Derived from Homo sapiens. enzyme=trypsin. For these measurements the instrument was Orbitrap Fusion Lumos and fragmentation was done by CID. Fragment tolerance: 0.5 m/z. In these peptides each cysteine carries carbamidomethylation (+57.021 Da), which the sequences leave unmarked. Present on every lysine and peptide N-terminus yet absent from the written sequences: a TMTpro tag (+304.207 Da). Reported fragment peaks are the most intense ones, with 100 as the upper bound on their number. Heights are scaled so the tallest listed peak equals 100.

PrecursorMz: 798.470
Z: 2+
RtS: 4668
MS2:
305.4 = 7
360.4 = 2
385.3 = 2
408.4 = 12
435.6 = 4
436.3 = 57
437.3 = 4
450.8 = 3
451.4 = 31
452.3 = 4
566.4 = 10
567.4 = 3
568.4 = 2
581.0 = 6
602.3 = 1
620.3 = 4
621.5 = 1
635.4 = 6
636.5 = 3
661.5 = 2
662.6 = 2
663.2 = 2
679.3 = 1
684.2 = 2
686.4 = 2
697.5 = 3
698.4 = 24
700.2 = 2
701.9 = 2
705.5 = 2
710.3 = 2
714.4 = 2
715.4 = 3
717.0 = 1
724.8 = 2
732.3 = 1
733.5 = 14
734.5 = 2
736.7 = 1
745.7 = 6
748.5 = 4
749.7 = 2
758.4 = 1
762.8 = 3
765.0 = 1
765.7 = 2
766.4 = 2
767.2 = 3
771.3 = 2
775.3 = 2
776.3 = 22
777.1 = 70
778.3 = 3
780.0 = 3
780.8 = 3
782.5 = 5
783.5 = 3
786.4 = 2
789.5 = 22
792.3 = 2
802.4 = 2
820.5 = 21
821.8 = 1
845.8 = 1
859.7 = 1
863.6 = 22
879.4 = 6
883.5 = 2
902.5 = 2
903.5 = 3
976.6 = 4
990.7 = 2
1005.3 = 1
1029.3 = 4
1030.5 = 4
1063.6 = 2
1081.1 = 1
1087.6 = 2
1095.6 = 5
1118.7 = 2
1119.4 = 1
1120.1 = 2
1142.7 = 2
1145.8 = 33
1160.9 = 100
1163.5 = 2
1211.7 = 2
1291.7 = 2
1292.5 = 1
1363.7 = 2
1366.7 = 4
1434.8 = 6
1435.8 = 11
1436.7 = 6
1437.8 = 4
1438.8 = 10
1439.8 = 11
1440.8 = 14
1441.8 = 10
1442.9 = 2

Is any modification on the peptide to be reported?
No, none.

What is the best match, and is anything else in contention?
{"MPSLSPIDK": 0.99}

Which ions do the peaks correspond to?
a1+ 408.4, b1+ 436.3, b1+ M+1 437.3, y1+ 451.4, y1+ M+1 452.3, y2+ 566.4, y2+ M+1 567.4, y8++ 581.0, b3+ 620.3, b3+ M+1 621.5, y3-H2O+ 661.5, a4+ 705.5, b4-H2O+ 715.4, b4+ 733.5, b4+ M+1 734.5, p-H2O++ 789.5, b5+ 820.5, y5+ 863.6, b7+ 1030.5, b8+ 1145.8, y8+ 1160.9